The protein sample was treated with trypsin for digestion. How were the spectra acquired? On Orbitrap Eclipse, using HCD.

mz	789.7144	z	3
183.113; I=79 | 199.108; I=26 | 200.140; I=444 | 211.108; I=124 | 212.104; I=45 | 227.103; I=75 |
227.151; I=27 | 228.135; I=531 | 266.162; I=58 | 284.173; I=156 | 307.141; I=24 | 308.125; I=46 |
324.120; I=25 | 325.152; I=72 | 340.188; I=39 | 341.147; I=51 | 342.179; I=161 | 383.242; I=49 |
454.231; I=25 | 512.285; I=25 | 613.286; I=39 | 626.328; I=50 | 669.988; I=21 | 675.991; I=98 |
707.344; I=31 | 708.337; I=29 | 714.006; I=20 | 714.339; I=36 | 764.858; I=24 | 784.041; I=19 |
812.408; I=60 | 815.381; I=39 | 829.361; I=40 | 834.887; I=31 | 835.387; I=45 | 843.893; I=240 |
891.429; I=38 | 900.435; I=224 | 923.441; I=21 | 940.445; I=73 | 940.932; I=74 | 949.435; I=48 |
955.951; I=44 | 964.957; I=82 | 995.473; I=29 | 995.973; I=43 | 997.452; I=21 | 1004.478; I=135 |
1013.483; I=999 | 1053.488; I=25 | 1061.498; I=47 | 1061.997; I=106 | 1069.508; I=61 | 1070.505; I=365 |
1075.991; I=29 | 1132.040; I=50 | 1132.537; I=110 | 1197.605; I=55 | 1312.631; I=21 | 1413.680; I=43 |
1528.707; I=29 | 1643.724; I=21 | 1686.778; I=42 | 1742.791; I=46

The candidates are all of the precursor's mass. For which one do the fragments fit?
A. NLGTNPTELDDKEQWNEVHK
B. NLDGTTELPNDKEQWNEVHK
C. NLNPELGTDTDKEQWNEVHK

Which one? C, NLNPELGTDTDKEQWNEVHK. b and y ions matched to peaks: 13 for A, 12 for B and 22 for C.

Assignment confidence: near certain
Assignments: {"199.108": "internal PE-CO", "200.140": "a2", "211.108": "b2-NH3", "212.104": "internal NP", "227.103": "internal PE", "228.135": "b2", "266.162": "y2-H2O", "284.173": "y2", "325.152": "b3-NH3", "340.188": "internal PEL", "341.147": "internal NPE", "342.179": "b3", "383.242": "y3", "454.231": "internal LNPE", "512.285": "y4", "613.286": "internal PELGTD", "626.328": "y5", "675.991": "y17+++", "707.344": "y11++", "714.006": "y18+++", "714.339": "b13++", "764.858": "y12++", "784.041": "p-NH3+++", "812.408": "y6", "815.381": "y13++", "834.887": "y14-H2O++", "835.387": "y14-NH3++", "843.893": "y14++", "891.429": "y15-H2O++", "900.435": "y15++", "923.441": "y7-NH3", "955.951": "y16-H2O++", "964.957": "y16++", "1004.478": "y17-H2O++", "1013.483": "y17++", "1061.498": "y18-H2O++", "1061.997": "y18-NH3++", "1069.508": "y8", "1070.505": "y18++", "1197.605": "y9", "1312.631": "y10", "1413.680": "y11", "1528.707": "y12", "1686.778": "y14"}